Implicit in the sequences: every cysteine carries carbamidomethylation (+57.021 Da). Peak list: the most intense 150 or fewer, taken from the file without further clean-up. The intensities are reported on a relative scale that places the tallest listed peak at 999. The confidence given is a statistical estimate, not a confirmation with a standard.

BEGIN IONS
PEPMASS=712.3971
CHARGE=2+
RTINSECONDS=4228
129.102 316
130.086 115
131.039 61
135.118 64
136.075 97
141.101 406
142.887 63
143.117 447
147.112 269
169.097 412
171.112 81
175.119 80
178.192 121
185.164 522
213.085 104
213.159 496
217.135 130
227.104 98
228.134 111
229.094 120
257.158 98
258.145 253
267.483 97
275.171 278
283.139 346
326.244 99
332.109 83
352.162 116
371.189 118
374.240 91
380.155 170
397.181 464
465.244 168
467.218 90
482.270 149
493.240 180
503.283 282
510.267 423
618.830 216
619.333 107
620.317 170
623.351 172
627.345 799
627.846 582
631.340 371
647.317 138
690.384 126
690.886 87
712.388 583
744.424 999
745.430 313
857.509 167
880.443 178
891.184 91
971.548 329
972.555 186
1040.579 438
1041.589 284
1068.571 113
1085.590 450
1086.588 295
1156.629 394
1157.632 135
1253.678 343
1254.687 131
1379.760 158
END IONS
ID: GIPANNIIQEVQK
Probability: 99%
Mods: none
Elemental formula: C62H106N18O20
Monoisotopic mass: 1422.7831 Da
Mass error: -2.4 ppm
Explained intensity: 67%
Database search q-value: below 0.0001
Protein: Cholesterol transporter ABCA5 (ABCA5, Q8WWZ7)
Residues: 585-597
Order taken from the database: G1-I2
Peak annotations: y_1-H2O = 129.102; y_1-NH3 = 130.086; PA-CO internal = 141.101; a_2 = 143.117; y_1 = 147.112; PA internal = 169.097; b_2 = 171.112; NI internal = 228.134; NN internal = 229.094; y_2-H2O = 257.158; y_2-NH3 = 258.145; y_2 = 275.171; PAN internal = 283.139; IQE internal = 371.189; y_3 = 374.240; PANN internal = 397.181; y_4 = 503.283; PANNI internal = 510.267; y_11-NH3^2 = 618.830; y_11-NH3^2 isotope = 619.333; PANNII internal = 623.351; y_11^2 = 627.345; y_11^2 isotope = 627.846; y_5 = 631.340; y_6 = 744.424; y_6 isotope = 745.430; y_7 = 857.509; y_8 = 971.548; y_8 isotope = 972.555; y_9-NH3 = 1068.571; y_9 = 1085.590; y_9 isotope = 1086.588; y_10 = 1156.629; y_10 isotope = 1157.632; y_11 = 1253.678; y_11 isotope = 1254.687

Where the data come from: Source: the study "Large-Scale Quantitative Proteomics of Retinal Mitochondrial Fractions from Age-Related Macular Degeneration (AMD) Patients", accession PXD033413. This sample is of Homo sapiens origin. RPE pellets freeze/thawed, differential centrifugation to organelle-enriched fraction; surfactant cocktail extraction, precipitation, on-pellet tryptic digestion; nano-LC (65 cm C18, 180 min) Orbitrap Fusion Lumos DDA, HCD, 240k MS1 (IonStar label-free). Conditions of this sample: material: retinal pigment epithelium, organelle-enriched fraction; clinical group: early AMD (Minnesota Grading System stage 2). Proteins were subjected to digestion with trypsin. Instrument of acquisition: Orbitrap Fusion Lumos.